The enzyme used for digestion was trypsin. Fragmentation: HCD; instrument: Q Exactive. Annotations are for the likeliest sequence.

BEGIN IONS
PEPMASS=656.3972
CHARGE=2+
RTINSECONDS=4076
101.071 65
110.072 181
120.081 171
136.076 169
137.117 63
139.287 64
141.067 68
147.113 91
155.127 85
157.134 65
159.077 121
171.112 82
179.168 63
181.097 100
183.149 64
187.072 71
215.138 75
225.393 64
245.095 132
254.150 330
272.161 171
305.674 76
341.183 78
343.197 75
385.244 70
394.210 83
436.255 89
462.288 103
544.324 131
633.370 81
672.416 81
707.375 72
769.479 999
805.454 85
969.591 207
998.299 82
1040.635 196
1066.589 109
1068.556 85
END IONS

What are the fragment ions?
[(155.127, "y_1 +K[Label:13C(6)15N(2)]"), (462.288, "y_4 +HVA"), (672.416, "y_6 +PL"), (769.479, "y_7 +P"), (385.244, "y_7(2+)"), (969.591, "y_9 +SL"), (1040.635, "y_10 +A"), (159.077, "b_2 +AS"), (272.161, "b_3 +L"), (343.197, "b_4 +A"), (137.117, "y_1-H2O"), (141.067, "b_2-H2O"), (254.150, "b_3-H2O"), (171.112, "internal VA"), (544.324, "internal PPLHV"), (110.072, "H immonium")]

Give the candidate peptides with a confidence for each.
  ASLASLPPLHVAK[Label:13C(6)15N(2)]: 0.99

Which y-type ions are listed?
y1, y4, y6, y7, y9 and y10.

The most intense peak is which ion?
The signal at m/z 769.479 is annotated y_7: the last 7 residues (PPLHVAK), charge 1+.

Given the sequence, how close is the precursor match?
That is an error of -0.2 ppm, since the calculated m/z is 656.3974.